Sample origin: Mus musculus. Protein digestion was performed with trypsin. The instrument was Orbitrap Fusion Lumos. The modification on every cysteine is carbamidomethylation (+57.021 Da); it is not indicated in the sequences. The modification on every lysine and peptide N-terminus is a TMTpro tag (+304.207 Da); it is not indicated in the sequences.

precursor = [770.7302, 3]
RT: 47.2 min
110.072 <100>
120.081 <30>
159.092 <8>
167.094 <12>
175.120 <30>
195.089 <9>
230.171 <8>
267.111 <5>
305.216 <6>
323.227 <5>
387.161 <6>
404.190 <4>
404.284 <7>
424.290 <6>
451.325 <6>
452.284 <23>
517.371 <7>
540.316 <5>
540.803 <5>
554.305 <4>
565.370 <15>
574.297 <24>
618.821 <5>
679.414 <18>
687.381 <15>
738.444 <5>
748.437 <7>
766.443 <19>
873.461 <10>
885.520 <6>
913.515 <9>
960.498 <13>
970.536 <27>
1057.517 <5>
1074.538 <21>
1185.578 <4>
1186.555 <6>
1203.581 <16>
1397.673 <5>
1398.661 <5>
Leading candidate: FINSFGHENSWIGLNDR
Chance of being right: 0.99
Other candidates: none
Molecular formula: C98[13C]7H153N27[15N]2O30 | Monoisotopic mass: 2309.1514 Da | Precursor mass error: +7.5 ppm | Intensity explained: 90% | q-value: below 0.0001 | Measured neutral mass: 2309.169 Da
Ion assignments:
immonium H	110.072
immonium F	120.081
immonium W	159.092
int(GH-CO)	167.094
y1	175.120
int(GH)	195.089
int(HE)	267.111
whole tag	305.216
y3-NH3	387.161
y3	404.190
a1	424.290
b1	452.284
b7²⁺	554.305
b2	565.370
y5	574.297
b8²⁺	618.821
b3	679.414
y6	687.381
b4-H2O	748.437
b4	766.443
y7	873.461
a5	885.520
b5	913.515
y8	960.498
b6	970.536
y9-NH3	1057.517
y9	1074.538
y10-H2O	1185.578
y10-NH3	1186.555
y10	1203.581
y12	1397.673